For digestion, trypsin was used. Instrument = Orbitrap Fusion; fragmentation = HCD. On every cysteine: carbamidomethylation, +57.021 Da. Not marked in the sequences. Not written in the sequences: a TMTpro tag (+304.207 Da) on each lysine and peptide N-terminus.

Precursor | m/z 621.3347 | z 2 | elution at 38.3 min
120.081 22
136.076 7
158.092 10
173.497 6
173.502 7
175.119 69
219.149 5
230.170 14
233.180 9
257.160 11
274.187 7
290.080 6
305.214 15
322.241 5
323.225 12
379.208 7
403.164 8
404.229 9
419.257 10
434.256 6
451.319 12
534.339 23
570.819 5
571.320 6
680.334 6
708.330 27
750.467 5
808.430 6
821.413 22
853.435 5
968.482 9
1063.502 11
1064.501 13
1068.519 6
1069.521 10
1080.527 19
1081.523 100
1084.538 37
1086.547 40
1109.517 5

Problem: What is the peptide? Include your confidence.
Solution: NCELFVR
Confidence: 0.99

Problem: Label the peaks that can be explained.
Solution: {"175.119": "y1", "274.187": "y2", "534.339": "y4", "419.257": "b1", "708.330": "b3", "821.413": "b4", "968.482": "b5", "158.092": "y1-NH3", "257.160": "y2-NH3", "404.229": "y3-NH3", "680.334": "a3", "403.164": "internal CEL", "120.081": "imm. F", "305.214": "intact tag"}

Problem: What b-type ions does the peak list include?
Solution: b1, b3, b4 and b5.

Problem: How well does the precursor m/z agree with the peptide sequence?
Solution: Using the theoretical m/z of 621.3352, one obtains an error of -0.8 ppm.

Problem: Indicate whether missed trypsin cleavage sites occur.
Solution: It has none.

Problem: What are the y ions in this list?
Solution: y1, y2 and y4.